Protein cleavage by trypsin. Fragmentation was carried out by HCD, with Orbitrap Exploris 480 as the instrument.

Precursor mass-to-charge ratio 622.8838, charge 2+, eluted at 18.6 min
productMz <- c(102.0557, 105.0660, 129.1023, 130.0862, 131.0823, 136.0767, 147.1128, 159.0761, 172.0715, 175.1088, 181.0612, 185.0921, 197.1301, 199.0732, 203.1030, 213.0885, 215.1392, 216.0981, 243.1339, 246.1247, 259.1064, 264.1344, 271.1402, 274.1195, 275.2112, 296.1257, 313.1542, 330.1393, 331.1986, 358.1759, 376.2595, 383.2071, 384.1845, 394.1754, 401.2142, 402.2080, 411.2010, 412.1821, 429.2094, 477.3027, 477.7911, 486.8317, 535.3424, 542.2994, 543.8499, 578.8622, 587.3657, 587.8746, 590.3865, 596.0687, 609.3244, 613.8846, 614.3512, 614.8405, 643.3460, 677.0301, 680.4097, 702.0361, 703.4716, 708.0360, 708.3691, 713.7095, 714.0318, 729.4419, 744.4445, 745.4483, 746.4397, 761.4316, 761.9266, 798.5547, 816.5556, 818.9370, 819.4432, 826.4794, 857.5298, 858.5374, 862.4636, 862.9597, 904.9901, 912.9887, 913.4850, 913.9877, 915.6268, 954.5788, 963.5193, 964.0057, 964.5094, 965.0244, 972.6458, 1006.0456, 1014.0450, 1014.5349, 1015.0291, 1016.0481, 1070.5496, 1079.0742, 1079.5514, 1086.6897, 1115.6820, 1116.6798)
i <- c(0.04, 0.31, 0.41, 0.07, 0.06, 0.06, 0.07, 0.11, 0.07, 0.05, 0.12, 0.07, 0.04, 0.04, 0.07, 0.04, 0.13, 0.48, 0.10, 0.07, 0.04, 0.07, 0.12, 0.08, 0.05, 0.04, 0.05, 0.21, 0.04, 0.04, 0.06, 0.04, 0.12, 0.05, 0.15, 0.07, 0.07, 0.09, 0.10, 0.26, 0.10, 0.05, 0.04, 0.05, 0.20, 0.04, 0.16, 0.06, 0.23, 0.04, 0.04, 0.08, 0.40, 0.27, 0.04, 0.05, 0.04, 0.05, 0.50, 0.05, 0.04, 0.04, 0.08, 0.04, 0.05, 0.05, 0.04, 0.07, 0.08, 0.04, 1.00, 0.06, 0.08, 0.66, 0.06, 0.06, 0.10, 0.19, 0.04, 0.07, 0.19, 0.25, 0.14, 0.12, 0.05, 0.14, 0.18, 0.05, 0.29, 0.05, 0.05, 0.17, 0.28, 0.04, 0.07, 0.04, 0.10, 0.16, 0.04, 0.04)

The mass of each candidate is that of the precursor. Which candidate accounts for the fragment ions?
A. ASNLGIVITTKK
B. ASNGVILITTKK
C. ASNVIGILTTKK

B fits best. The counts of b and y ions that match are 11 for A, 17 for B and 13 for C.

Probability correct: 99%
Annotation: 129.1023 = y_1-18 | 130.0862 = y_1-17 | 131.0823 = a_2 | 147.1128 = y_1 | 159.0761 = b_2 | 259.1064 = SNG internal | 271.1402 = NGV internal | 275.2112 = y_2 | 330.1393 = b_4 | 331.1986 = TTK internal | 376.2595 = y_3 | 401.2142 = a_5 | 411.2010 = b_5-18 | 412.1821 = b_5-17 | 429.2094 = b_5 | 477.3027 = y_4 | 486.8317 = y_9^2 | 535.3424 = y_10-17^2 | 542.2994 = b_6 | 543.8499 = y_10^2 | 587.3657 = y_11^2 | 590.3865 = y_5 | 613.8846 = precursor-18^2 | 703.4716 = y_6 | 798.5547 = y_7-18 | 816.5556 = y_7 | 915.6268 = y_8 | 972.6458 = y_9 | 1086.6897 = y_10